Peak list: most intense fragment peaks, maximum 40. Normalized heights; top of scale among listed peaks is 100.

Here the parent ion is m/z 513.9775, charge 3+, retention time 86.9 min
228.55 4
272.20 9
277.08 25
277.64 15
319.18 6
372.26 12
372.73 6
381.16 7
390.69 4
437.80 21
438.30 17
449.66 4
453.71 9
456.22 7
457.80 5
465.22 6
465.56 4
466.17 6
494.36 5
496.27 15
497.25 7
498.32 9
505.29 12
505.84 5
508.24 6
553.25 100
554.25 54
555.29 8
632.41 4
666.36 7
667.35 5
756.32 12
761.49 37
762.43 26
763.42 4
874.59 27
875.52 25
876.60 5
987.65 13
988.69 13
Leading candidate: (+304.21)-LLTELLPHSGR
ID confidence: very high
Modified residues: a TMTpro tag on the N-terminus
Bonds covered: 7 of 10
Precursor neutral mass: 1538.911 Da
Residues whose order the peaks leave open: L1-L2, S9-R11
Assignments: {"319.18": "y3", "456.22": "y4", "228.55": "y4^2+", "553.25": "y5", "277.08": "y5^2+", "666.36": "y6", "390.69": "y7^2+", "505.29": "y9^2+", "632.41": "b3", "761.49": "b4", "874.59": "b5", "437.80": "b5^2+", "987.65": "b6", "494.36": "b6^2+", "496.27": "y9-18^2+"}

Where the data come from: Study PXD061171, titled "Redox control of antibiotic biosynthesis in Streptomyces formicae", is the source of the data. Organism(s): Streptomyces formicae. The sample: material: whole-cell biomass; medium: SFM agar; time: 5 days growth. Proteins were digested with trypsin. The measurements used Orbitrap Eclipse as the mass spectrometer and CID for fragmentation. Expect fragment mass errors of up to 0.5 m/z.